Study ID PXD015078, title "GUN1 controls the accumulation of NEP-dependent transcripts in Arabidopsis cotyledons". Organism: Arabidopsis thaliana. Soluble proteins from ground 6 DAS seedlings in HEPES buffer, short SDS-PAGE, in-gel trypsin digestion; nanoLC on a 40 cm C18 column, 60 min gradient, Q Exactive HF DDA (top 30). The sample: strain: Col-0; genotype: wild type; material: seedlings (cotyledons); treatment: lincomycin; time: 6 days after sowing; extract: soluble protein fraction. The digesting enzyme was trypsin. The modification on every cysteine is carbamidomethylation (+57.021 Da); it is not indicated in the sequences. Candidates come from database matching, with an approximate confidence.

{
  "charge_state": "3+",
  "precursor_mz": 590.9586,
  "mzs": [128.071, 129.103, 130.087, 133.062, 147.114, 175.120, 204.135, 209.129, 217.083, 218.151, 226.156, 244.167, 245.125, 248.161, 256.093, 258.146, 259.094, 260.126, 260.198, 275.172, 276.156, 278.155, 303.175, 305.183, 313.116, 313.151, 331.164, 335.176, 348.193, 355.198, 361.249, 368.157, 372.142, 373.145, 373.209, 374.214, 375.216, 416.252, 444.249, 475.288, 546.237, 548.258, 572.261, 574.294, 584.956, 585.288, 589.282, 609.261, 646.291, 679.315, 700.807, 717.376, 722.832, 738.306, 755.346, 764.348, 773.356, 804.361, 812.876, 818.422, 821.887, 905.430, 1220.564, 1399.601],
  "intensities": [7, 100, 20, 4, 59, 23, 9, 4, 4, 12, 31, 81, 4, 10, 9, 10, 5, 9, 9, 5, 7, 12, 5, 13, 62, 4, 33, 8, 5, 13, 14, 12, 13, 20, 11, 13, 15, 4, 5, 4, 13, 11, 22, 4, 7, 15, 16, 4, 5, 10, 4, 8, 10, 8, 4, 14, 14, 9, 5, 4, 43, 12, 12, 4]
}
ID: KPTSHGEESTKSEEPK (almost certain)
Molecular formula: C73H119N21O30 | Calculated monoisotopic mass: 1769.8432 Da | Mass error: +6.1 ppm | Intensity explained: 57% | Bond coverage: 11 of 15 | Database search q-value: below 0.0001 | Species: Arabidopsis thaliana | Measured neutral mass: 1769.854 Da
Peak assignments:
* 147.11 = y1
* 244.17 = y2
* 373.21 = y3
* 589.28 = y5
* 717.38 = y6
* 818.42 = y7
* 1220.56 = y11
* 679.32 = y12++
* 722.83 = y13++
* 773.36 = y14++
* 821.89 = y15++
* 548.26 = y15+++
* 226.16 = b2
* 764.35 = b14++
* 812.88 = b15++
* 129.10 = y1-H2O
* 130.09 = y1-NH3
* 355.20 = y3-H2O
* 572.26 = y5-NH3
* 209.13 = b2-NH3
* 755.35 = b14-H2O++
* 804.36 = b15-NH3++
* 584.96 = parent-H2O+++
* 585.29 = parent-NH3+++
* 217.08 = int(ES)
* 259.09 = int(EE)
* 609.26 = int(PTSHGE)